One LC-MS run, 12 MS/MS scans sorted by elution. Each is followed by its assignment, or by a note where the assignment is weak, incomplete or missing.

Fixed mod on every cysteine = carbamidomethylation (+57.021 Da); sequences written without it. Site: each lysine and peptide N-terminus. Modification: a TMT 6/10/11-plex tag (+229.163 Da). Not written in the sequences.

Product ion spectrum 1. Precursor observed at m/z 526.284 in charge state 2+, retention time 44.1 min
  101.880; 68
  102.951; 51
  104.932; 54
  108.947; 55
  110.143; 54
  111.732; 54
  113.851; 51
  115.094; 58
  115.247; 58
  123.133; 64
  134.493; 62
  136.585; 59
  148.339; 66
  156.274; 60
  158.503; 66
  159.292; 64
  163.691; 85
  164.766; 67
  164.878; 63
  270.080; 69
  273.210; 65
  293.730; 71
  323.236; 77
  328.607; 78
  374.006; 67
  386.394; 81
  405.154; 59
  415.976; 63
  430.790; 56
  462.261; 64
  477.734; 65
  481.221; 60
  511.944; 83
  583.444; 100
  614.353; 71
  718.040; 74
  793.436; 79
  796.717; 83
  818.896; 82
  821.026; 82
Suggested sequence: unknown

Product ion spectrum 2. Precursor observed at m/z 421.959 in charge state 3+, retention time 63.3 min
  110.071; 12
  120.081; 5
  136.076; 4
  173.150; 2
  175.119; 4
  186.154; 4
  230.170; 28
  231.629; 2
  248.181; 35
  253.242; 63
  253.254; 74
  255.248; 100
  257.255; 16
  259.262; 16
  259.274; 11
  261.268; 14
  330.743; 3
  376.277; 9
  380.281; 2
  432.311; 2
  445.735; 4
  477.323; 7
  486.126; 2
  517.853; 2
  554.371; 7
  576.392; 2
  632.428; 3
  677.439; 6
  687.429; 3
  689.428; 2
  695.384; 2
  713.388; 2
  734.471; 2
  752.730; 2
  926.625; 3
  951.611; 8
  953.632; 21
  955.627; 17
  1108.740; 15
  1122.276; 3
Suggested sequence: unidentified

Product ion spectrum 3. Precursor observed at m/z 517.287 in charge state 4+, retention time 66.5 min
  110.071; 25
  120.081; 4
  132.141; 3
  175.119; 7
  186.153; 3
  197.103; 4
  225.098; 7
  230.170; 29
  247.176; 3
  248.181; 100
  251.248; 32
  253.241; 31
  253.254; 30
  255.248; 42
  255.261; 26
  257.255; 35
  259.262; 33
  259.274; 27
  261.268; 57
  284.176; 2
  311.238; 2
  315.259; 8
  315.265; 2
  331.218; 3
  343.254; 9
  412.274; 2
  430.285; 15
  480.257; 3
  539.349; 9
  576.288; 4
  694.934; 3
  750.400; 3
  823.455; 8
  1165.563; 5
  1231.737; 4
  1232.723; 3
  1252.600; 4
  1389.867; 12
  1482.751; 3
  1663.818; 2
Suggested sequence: no reliable match

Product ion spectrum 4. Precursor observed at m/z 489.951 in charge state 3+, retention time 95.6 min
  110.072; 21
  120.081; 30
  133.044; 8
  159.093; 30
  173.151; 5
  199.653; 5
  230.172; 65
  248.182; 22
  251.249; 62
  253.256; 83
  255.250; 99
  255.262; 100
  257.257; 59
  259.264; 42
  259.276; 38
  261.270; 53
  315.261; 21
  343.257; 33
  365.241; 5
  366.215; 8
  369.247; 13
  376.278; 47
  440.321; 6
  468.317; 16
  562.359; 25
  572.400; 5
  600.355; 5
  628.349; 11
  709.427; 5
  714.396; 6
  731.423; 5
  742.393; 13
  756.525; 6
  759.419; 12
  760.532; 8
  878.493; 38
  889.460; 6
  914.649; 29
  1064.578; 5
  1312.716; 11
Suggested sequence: unidentified

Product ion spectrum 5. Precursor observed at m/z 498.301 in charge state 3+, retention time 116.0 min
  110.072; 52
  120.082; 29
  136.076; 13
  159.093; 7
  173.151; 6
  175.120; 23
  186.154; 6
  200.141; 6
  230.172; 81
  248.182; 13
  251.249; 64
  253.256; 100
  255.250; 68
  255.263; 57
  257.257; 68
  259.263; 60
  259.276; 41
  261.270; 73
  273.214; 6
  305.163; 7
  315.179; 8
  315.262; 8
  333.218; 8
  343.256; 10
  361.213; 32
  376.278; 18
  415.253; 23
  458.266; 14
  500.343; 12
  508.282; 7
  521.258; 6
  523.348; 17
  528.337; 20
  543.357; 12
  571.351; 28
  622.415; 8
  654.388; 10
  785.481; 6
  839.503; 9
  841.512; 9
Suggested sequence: MPIHYVFK
Conf.: probable, 95%
Chemical formula: C67[13C]8H115N13[15N]2O14S; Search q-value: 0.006; Order not fixed by the main ion series: none
Fragment matches: y1 376.278; y2 523.348; y3 622.415; y4 785.481; b1 361.213; b2 458.266; b3 571.351; a1 333.218; a3 543.357; Imm-H 110.072; Imm-F 120.082; Imm-Y 136.076; whole tag 230.172

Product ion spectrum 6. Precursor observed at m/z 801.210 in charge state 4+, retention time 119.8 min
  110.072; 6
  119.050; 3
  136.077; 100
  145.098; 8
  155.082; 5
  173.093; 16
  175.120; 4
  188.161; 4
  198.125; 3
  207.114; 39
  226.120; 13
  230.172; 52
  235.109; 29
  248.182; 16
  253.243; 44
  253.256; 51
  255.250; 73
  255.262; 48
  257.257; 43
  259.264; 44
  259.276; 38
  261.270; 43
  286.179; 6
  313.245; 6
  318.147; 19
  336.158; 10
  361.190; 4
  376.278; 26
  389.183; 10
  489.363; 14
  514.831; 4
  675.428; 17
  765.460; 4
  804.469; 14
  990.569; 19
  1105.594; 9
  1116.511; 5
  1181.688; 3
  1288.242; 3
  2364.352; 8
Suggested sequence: unidentified

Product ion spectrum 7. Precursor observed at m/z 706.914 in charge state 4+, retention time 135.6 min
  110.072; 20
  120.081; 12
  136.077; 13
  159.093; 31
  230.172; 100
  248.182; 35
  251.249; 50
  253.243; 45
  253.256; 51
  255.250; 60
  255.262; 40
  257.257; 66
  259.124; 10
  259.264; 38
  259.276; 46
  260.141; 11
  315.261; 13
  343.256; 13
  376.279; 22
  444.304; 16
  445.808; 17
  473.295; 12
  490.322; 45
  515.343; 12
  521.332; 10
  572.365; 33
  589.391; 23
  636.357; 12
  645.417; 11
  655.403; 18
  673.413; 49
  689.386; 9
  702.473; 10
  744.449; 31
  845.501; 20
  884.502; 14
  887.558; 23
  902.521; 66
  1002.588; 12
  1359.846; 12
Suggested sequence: no confident match

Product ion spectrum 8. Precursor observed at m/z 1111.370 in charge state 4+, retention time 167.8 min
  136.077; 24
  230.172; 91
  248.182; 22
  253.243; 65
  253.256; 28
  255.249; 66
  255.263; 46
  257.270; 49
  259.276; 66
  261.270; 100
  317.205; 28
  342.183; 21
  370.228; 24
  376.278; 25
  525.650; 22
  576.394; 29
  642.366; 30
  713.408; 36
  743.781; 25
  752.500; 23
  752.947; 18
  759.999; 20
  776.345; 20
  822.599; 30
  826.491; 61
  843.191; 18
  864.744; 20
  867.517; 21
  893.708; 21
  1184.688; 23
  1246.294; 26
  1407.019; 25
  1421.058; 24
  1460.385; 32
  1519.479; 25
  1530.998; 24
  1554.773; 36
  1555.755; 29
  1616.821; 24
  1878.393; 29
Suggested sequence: SPVEALPGFKPAKPMVFAGIYPMDQSEYQSLK
Conf.: probable, 90%
Chemical formula: C195[13C]16H329N41[15N]4O54S2; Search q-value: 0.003; Order not fixed by the main ion series: P2-E4, P7-Y21, P22-E27, Y28-Q29, S30-L31
Fragment matches: y1 376.278; y3 576.394; y5 867.517; y11 1554.773; b1 317.205; b4 642.366; b5 713.408; b6 826.491; Imm-Y 136.077; whole tag 230.172

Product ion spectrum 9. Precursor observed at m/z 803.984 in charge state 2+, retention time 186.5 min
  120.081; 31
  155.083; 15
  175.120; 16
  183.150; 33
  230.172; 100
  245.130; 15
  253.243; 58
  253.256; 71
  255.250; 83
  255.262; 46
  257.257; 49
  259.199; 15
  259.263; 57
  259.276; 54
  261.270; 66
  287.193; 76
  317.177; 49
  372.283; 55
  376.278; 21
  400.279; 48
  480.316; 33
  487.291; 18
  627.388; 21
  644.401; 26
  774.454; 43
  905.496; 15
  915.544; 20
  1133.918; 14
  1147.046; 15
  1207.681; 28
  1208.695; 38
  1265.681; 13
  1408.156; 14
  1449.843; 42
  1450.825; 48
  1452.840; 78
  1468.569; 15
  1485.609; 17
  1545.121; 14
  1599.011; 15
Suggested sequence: GLPFIGTLLQYR
Conf.: favoured, 75%
Fragment matches: y1 175.120; y10 1207.681; b1 287.193; b2 400.279; b4 644.401; b7 915.544; a1 259.199; a2 372.283; Imm-F 120.081; whole tag 230.172

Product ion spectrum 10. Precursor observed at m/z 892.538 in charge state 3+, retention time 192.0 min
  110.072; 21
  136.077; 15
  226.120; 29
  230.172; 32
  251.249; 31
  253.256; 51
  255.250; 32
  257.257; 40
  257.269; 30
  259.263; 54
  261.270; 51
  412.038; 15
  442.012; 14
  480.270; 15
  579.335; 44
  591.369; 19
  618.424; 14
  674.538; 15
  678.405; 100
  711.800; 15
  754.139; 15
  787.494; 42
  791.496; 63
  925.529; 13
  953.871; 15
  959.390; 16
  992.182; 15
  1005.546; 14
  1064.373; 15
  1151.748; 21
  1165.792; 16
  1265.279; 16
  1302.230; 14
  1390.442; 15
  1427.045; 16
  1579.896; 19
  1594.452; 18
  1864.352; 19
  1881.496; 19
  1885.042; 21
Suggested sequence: SYVVLPYLIPQLTATPVNTK
Conf.: probable, 85%
Chemical formula: C121[13C]8H209N25[15N]2O33; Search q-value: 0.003; Order not fixed by the main ion series: S1-Y2, P6-T15, P16-V17, N18-K20
Fragment matches: y3 591.369; y5 787.494; b2 480.270; b3 579.335; b4 678.405; b5 791.496; Imm-Y 136.077; whole tag 230.172

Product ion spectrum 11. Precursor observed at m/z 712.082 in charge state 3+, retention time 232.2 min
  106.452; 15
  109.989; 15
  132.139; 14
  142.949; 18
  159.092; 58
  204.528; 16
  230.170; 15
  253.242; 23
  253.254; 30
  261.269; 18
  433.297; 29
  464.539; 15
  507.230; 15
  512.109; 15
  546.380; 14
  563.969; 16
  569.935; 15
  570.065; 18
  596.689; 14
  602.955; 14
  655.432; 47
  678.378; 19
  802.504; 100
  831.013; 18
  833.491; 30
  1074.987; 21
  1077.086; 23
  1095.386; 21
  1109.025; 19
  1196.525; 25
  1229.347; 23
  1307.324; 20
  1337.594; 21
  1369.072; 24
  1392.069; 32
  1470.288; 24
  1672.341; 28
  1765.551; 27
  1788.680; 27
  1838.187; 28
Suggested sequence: IVNVFWAEISEAIGK
Conf.: favoured, 65%
Fragment matches: y2 433.297; y3 546.380; y6 833.491; b4 655.432; b5 802.504; Imm-W 159.092; whole tag 230.170

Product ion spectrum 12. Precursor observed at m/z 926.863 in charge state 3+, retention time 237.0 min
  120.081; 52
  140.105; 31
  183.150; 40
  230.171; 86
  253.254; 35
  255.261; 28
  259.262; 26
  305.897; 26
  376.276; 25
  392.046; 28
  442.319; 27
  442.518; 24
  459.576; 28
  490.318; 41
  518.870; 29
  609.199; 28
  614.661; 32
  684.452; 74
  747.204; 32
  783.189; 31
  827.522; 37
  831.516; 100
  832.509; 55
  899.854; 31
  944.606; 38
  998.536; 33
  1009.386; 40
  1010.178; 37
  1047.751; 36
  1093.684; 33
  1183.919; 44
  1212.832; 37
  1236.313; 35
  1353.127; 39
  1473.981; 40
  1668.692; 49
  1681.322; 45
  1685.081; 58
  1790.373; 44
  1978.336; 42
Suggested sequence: VLIEFLQSNPIATYEDLLNK
Conf.: favoured, 65%
Fragment matches: y1 376.276; y2 490.318; b2 442.319; b4 684.452; b5 831.516; b6 944.606; Imm-F 120.081; whole tag 230.171

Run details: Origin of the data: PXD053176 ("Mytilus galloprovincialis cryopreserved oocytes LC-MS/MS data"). Material from Mytilus galloprovincialis was analysed. The enzyme used for digestion was trypsin. Analysis was carried out on LTQ Orbitrap Elite.